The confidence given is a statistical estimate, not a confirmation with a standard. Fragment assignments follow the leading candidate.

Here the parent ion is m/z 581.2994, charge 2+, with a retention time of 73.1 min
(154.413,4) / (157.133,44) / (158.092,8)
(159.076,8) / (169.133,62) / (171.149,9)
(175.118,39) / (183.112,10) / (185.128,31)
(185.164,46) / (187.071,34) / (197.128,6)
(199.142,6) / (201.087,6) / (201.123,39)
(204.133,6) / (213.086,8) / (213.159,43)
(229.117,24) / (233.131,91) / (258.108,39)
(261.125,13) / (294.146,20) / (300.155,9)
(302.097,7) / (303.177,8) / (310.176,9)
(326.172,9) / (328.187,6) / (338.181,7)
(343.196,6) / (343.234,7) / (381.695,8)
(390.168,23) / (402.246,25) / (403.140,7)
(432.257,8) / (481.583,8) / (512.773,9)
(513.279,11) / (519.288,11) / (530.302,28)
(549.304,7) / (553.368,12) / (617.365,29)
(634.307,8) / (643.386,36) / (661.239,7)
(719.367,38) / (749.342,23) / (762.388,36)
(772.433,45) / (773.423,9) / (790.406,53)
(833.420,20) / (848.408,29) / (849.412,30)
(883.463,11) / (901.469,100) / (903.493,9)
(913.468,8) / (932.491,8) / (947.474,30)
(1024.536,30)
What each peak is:
| m/z | ion |
|---|---|
| 158.092 | y1-NH3 |
| 175.118 | y1 |
| 197.128 | b2-CH4SO |
| 233.131 | a2 |
| 261.125 | b2 |
| 303.177 | y3 |
| 326.172 | b3-CH4SO |
| 390.168 | b3 |
| 402.246 | y4 |
| 513.279 | y5-NH3 |
| 530.302 | y5 |
| 643.386 | y6 |
| 772.433 | y7 |
| 883.463 | y8-H2O |
| 901.469 | y8 |
First choice: M[Oxidation]IEELQVGAR
Confidence in the match: 0.99
PTMs: oxidation on M1
Intensity explained: 33%
Bond coverage: 7 of 9
Order taken from the database: M1-I2, G8-A9
Another precursor seems to contribute: VLVVDDSSVAR, 2+, precursor 580.32. Ions: b2 213.159, y4 432.257, y5 519.288, y7 749.342, y8 848.408, y9 947.474

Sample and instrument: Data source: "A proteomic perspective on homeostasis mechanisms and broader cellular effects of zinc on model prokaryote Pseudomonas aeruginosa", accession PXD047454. Sample: Pseudomonas aeruginosa PAO1. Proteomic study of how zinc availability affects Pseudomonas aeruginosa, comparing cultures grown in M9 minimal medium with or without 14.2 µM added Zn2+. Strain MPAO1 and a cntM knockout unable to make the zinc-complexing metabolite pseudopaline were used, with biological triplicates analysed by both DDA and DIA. The sample: material: cells; medium: M9 minimal medium; time: 16 h (mid-log phase). The digestion used trypsin. Data were collected on Q Exactive.